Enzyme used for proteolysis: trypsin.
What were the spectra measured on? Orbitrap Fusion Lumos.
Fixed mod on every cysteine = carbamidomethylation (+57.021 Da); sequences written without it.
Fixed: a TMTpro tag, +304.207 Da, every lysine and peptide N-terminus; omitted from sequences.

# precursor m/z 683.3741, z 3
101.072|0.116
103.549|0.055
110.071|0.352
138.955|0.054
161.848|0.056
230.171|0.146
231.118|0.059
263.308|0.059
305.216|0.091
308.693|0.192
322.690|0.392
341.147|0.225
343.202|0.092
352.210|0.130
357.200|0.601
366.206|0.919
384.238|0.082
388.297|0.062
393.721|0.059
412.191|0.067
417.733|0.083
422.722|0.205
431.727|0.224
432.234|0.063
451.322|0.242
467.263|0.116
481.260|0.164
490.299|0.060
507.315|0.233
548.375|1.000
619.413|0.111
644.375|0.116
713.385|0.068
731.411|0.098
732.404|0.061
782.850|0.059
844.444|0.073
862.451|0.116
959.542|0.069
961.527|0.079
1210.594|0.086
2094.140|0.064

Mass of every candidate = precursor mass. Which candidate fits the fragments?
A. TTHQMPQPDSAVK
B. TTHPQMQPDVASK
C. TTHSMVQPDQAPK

Candidate C. Compare the matched b and y ions: 4 for A, 4 for B and 13 for C.

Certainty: fairly high
Peak identities:
451.322 → y1
548.375 → y2
619.413 → y3
959.542 → y6
507.315 → b2
644.375 → b3
322.690 → b3++
731.411 → b4
366.206 → b4++
862.451 → b5
431.727 → b5++
961.527 → b6
481.260 → b6++
713.385 → b4-H2O
357.200 → b4-H2O++
844.444 → b5-H2O
422.722 → b5-H2O++
231.118 → int. MV
341.147 → int. QPD
101.072 → imm. Q
110.071 → imm. H
305.216 → intact tag